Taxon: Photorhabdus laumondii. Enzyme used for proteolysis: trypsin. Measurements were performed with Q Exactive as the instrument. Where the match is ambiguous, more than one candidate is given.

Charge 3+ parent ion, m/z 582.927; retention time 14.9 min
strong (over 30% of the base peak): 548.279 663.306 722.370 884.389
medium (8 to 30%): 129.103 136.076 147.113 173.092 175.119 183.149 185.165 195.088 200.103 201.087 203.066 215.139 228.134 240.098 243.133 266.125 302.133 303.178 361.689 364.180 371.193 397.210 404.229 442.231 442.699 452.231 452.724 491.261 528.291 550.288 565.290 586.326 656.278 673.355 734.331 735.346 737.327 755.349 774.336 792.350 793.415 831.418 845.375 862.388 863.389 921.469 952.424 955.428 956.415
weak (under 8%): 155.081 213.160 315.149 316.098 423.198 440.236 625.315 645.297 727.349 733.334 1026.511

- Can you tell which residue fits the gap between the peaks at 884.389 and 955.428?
  Spacing 71.039 -> alanine (A), residue mass 71.037.

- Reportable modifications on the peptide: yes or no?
  Nope.

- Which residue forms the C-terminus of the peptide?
  Arginine (R).

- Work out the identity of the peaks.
  175.119 y1 +R; 303.178 y2 +Q; 404.229 y3 +T; 491.261 y4 +S; 548.279 y5 +G; 663.306 y6 +D; 792.350 y7 +E; 863.389 y8 +A; 656.278 b6; 755.349 b7 +V; 884.389 b8 +E; 442.699 b8²⁺; 955.428 b9 +A; 645.297 y6-H2O; 774.336 y7-H2O; 845.375 y8-H2O; 315.149 b3-H2O; 727.349 a7; 423.198 internal-HADV; 956.415 b9 13C

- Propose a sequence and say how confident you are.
  FGQHADVEAEDGSTQR
How sure: very strong, 99%

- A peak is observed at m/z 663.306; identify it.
  m/z 663.306: y6, the last 6 residues (DGSTQR), charge 1+.

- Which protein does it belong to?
  Small ribosomal subunit biogenesis GTPase RsgA (rsgA, Q7MYS7), residues 48 to 63.